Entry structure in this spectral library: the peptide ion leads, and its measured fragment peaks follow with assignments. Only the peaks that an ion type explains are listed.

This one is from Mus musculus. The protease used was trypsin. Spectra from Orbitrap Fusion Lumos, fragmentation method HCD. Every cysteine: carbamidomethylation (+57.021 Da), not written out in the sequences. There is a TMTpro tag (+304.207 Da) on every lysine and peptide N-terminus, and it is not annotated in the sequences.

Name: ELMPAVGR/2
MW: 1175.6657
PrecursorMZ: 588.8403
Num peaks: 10
102.0547 18 imm. E
175.1191 47 y1
305.2152 52 cleaved tag
434.2573 69 b1
499.3001 27 y5
547.3417 25 b2
650.3872 22 a3
678.3815 100 b3
743.4221 32 y7
846.4719 27 b5
Posterior probability: 0.98

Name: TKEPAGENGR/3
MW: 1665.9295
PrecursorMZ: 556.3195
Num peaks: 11
175.1191 19 y1
305.2139 24 cleaved tag
346.1833 41 y3
419.7867 11 b2²⁺
484.3071 45 b3²⁺
532.2490 12 y5
568.3531 12 b5²⁺
596.8630 11 b6²⁺
661.3865 19 b7²⁺
700.3379 100 y7
829.3829 14 y8
Posterior probability: 0.99

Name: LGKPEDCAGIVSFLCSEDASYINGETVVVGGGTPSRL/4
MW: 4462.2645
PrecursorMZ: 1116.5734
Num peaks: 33
120.0806 14 imm. F
136.0758 24 imm. Y
248.0701 9 int CS
418.2993 15 b1
454.3132 21 b3²⁺
455.2614 15 y4-NH3
472.2885 47 y4
492.1386 20 int CSED
624.8762 29 b6²⁺
687.3776 20 y7
704.8928 15 b7²⁺
740.4091 21 b8²⁺
744.4001 100 y8
768.9205 83 b9²⁺
825.4619 90 b10²⁺
843.4694 59 y9
874.9976 82 b11²⁺
907.6207 16 b3
909.5062 40 b12-H2O²⁺
918.5143 53 b12²⁺
942.5382 57 y10
983.0397 40 b13-H2O²⁺
992.0459 21 b13²⁺
1041.6074 16 y11
1048.5917 32 b14²⁺
1128.6033 9 b15²⁺
1129.1042 14 b15²⁺ 13C
1142.6532 22 y12
1328.7206 21 y14
1329.7153 22 y14 13C
1364.6863 10 b20-NH3²⁺
1442.7614 33 y15
1555.8339 14 y16
Posterior probability: 0.99